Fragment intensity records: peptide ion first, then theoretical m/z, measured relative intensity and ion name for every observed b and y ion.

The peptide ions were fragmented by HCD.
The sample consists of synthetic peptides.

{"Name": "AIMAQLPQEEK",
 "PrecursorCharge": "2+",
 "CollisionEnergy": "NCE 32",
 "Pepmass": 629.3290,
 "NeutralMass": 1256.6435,
 "peaks": [[147.113,40,"y1"],[185.128,176,"b2"],[276.155,18,"y2"],[316.169,72,"b3"],[387.206,87,"b4"],[405.198,36,"y3"],[533.257,18,"y4"],[537.268,21,"y9++"],[630.309,394,"y5"],[743.393,128,"y6"],[871.452,44,"y7"],[942.489,118,"y8"],[982.503,999,"b9"],[1073.530,79,"y9"]]}

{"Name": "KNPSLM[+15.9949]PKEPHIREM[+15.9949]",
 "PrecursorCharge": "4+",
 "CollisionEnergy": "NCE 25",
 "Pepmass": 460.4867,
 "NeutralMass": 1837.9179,
 "peaks": [[166.053,382,"y1"],[243.145,50,"b2"],[344.178,45,"b6++"],[351.174,45,"y5++"],[384.866,57,"y9+++"],[399.700,999,"y6++"],[425.889,93,"b11+++"],[521.273,569,"b9++"],[528.269,37,"y8++"],[532.934,633,"y13+++"],[540.314,104,"b5"],[558.631,74,"b14+++"],[564.281,138,"y4"],[569.800,27,"b10++"],[570.948,334,"y14+++"],[576.795,484,"y9++"],[687.349,43,"b6"],[798.393,25,"y6"]]}

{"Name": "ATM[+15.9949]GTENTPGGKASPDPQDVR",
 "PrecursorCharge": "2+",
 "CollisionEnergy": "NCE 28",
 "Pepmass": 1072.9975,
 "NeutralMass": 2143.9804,
 "peaks": [[175.119,52,"y1"],[274.187,429,"y2"],[389.214,14,"y3"],[607.239,21,"b6"],[614.326,999,"y5"],[721.282,15,"b7"],[769.882,15,"y15++"],[822.330,106,"b8"],[826.405,145,"y7"],[834.403,13,"y16++"],[913.437,139,"y8"],[984.474,100,"y9"],[986.955,56,"y19++"],[1037.479,16,"y20++"],[1161.521,22,"b12"],[1232.558,52,"b13"],[1319.590,40,"b14"],[1323.665,196,"y13"],[1424.713,16,"y14"],[1531.669,254,"b16"],[1871.808,16,"b19"]]}

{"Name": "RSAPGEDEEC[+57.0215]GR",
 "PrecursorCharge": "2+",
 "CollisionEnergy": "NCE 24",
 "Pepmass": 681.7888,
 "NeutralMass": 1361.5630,
 "peaks": [[175.119,79,"y1"],[315.178,118,"b3"],[392.171,359,"y3"],[521.214,196,"y4"],[598.294,212,"b6"],[650.256,879,"y5"],[713.321,999,"b7"],[765.283,84,"y6"],[842.364,288,"b8"],[971.406,326,"b9"],[1048.400,87,"y9"],[1119.437,55,"y10"],[1206.469,101,"y11"]]}